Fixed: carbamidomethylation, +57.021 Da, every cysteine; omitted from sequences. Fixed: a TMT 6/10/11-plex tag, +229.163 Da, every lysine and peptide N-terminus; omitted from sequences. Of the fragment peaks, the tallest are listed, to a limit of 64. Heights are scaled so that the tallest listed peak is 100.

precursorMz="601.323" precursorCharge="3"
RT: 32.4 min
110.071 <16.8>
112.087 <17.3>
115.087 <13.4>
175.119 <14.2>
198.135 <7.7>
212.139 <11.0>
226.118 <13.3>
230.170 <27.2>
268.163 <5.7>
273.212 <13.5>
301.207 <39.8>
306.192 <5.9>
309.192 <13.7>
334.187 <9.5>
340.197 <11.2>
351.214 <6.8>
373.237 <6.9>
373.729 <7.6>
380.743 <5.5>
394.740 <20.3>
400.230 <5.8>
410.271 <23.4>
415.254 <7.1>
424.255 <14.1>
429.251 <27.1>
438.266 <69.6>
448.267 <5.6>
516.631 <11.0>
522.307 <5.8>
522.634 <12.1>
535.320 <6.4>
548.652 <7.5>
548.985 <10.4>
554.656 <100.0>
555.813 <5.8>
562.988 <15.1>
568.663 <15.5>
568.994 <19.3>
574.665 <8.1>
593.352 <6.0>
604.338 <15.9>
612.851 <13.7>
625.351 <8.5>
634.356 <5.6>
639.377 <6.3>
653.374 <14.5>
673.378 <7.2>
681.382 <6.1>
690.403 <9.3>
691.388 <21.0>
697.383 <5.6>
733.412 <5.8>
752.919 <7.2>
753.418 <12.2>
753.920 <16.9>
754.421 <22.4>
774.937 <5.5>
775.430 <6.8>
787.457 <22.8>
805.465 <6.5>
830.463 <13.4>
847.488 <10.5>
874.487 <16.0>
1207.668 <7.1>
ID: AHPPRS[Phospho]PPPRPQR [high, 99%]
PTMs: phosphorylation on S6
Chemical formula: C73[13C]4H126N26[15N]O21P
Intensity explained: 41%
Bond coverage: 7 of 12
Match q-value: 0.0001
Protein's organism: Homo sapiens
Observed mass: 1800.947 Da
Fragment ions:
110.071 <16.8> (Imm-H)
112.087 <17.3> (Imm-R-NH3)
115.087 <13.4> (?)
175.119 <14.2> (y1)
198.135 <7.7> (?)
212.139 <11.0> (?)
226.118 <13.3> (?)
230.170 <27.2> (whole tag)
268.163 <5.7> (b3 2+)
273.212 <13.5> (a1)
301.207 <39.8> (b1)
306.192 <5.9> (?)
309.192 <13.7> (?)
334.187 <9.5> (?)
340.197 <11.2> (?)
351.214 <6.8> (PPR internal)
373.237 <6.9> (?)
373.729 <7.6> (?)
380.743 <5.5> (?)
394.740 <20.3> (b5 2+)
400.230 <5.8> (y3)
410.271 <23.4> (a2)
415.254 <7.1> (?)
424.255 <14.1> (?)
429.251 <27.1> (b6-H3PO4 2+)
438.266 <69.6> (b2)
448.267 <5.6> (PPPR internal)
516.631 <11.0> (?)
522.307 <5.8> (?)
522.634 <12.1> (?)
535.320 <6.4> (b3)
548.652 <7.5> (?)
548.985 <10.4> (?)
554.656 <100.0> (?)
555.813 <5.8> (?)
562.988 <15.1> (?)
568.663 <15.5> (precursor-H3PO4 3+)
568.994 <19.3> (precursor-H3PO4 3+ 13C)
574.665 <8.1> (?)
593.352 <6.0> (?)
604.338 <15.9> (?)
612.851 <13.7> (?)
625.351 <8.5> (?)
634.356 <5.6> (?)
639.377 <6.3> (?)
653.374 <14.5> (?)
673.378 <7.2> (PPPRPQ internal)
681.382 <6.1> (?)
690.403 <9.3> (?)
691.388 <21.0> (?)
697.383 <5.6> (?)
733.412 <5.8> (y6-NH3)
752.919 <7.2> (?)
753.418 <12.2> (?)
753.920 <16.9> (?)
754.421 <22.4> (?)
774.937 <5.5> (?)
775.430 <6.8> (?)
787.457 <22.8> (?)
805.465 <6.5> (?)
830.463 <13.4> (y7-NH3)
847.488 <10.5> (y7)
874.487 <16.0> (?)
1207.668 <7.1> (?)

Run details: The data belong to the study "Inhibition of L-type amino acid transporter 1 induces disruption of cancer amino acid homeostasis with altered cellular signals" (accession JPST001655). The analysed material came from Homo sapiens. Sample details: material: biliary tract cancer cells; strain: KKU-100; time: 15 min; extract: Fe(III)-IMAC phosphopeptide enrichment. Digestion enzyme: trypsin. The peptides were measured on Q Exactive.